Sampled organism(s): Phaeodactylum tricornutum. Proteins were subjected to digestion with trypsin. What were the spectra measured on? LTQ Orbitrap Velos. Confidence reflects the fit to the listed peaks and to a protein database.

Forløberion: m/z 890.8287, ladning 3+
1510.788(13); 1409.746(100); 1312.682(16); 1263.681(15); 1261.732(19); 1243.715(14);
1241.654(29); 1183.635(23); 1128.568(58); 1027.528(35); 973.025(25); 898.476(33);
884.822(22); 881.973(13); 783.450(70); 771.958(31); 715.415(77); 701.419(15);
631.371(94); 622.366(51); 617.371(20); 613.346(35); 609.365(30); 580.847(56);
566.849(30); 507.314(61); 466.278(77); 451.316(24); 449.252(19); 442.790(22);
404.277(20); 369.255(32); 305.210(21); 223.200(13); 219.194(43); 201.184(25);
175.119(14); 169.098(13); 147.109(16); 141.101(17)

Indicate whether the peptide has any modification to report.
The answer is yes: an iTRAQ 8-plex tag on the N-terminus and an iTRAQ 8-plex tag on K1.

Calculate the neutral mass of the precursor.
A neutral mass of 2669.464 Da follows from (m/z − 1.00728) × 3.

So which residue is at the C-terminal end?
It is arginine (R).

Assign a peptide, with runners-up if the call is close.
#1 (itraq8)-K(itraq8)FEFTPALTEDGIFPPPR [99%]

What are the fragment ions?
{"141.101": "int. PA-CO", "169.098": "int. PA", "175.119": "y1", "305.210": "tag ion", "369.255": "b1²⁺", "442.790": "b2²⁺", "449.252": "y4-NH3", "466.278": "y4", "507.314": "b3²⁺", "580.847": "b4²⁺", "613.346": "y5", "622.366": "b5-H2O²⁺", "631.371": "b5²⁺", "715.415": "b7²⁺", "771.958": "b8²⁺", "783.450": "y7", "884.822": "p-H2O³⁺", "898.476": "y8", "973.025": "b12²⁺", "1027.528": "y9", "1128.568": "y10", "1241.654": "y11", "1243.715": "b5-H2O", "1261.732": "b5", "1312.682": "y12", "1409.746": "y13", "1510.788": "y14"}

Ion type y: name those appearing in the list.
y1, y4, y5, y7, y8, y9, y10, y11, y12, y13 and y14.

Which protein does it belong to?
NADH:ubiquinone reductase (non-electrogenic) (PTTT1_LOCUS53510, A0A8J9TFD5), residues 535 to 552.

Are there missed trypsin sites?
Yes, 1: after K1.